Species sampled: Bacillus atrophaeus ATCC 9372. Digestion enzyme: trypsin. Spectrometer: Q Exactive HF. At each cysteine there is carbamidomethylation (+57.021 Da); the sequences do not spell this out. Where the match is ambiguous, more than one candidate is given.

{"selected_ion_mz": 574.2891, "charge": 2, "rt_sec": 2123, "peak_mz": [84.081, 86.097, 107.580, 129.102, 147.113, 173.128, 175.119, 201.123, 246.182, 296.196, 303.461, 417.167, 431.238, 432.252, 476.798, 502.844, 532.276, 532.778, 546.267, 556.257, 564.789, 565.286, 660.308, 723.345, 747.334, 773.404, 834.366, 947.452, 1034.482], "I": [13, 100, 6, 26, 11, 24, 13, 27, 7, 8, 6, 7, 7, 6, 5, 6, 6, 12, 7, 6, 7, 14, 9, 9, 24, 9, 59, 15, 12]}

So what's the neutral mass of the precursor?
Using (m/z − 1.00728) × 2, the mass is 1146.564 Da.

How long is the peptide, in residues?
The peptide has 10 residues.

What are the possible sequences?
LSLSSNDQQR (confidence 99%)

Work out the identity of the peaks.
- 175.119: y1
- 431.238: y3
- 546.267: y4
- 660.308: y5
- 747.334: y6
- 834.366: y7
- 947.452: y8
- 1034.482: y9
- 201.123: b2
- 296.196: b3-H2O
- 173.128: a2
- 565.286: precursor-H2O^2
- 86.097: imm. L/I

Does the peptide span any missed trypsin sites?
Zero missed sites.

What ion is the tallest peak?
The signal at m/z 86.097 is annotated imm. L/I: the immonium ion of leucine or isoleucine.

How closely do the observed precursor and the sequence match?
Calc. m/z 574.2887, error +0.6 ppm.